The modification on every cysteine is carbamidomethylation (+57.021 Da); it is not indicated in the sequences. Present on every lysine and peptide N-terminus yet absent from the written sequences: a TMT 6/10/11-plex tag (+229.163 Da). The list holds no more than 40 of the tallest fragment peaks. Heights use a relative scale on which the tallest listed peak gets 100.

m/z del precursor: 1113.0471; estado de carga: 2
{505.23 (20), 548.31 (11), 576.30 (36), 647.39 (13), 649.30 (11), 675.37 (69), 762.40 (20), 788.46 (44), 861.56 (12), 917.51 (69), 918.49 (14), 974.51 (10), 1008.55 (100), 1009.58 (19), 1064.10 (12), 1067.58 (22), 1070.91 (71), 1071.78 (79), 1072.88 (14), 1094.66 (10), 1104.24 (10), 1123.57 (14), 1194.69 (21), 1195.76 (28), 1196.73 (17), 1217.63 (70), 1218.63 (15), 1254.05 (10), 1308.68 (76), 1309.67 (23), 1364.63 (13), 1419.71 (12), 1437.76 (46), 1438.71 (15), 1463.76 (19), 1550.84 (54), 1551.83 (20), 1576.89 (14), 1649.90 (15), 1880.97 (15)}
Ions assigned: 1008.55 is y_8+; 1308.68 is y_11+; 1217.63 is b_9+; 917.51 is b_6+; 675.37 is b_4+; 1550.84 is y_13+; 1437.76 is y_12+; 788.46 is b_5+; 576.30 is b_3+; 1309.67 is y_11+ 13C; 762.40 is y_6+; 505.23 is b_2+; 1551.83 is y_13+ 13C; 1463.76 is b_11+; 1009.58 is y_8+ 13C; 1438.71 is y_12+ 13C; 1218.63 is b_9+ 13C; 1649.90 is y_14+; 1880.97 is y_16+; 918.49 is b_6+ 13C; 1576.89 is b_12+; 1123.57 is y_9+; 647.39 is a_4+; 1364.63 is b_10+; 1419.71 is y_12-H2O+; 861.56 is y_7+; 548.31 is a_3+; 649.30 is y_5+; 1104.24 is p-H2O++; 974.51 is b_7+
Leading candidate: DCAVIEGQDFVLQCSVR
Match confidence: very strong
Other candidates: -
Formula: C91[13C]4H154N25[15N]O31S2
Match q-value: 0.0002
Measured neutral mass: 2224.080 Da
Order taken from the database: Q13-R17

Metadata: The sample originates from Homo sapiens. Protein cleavage by trypsin. Peptides were fragmented with CID and the spectra were recorded on Orbitrap Fusion. Fragments were measured at unit resolution, so match them within 0.5 m/z.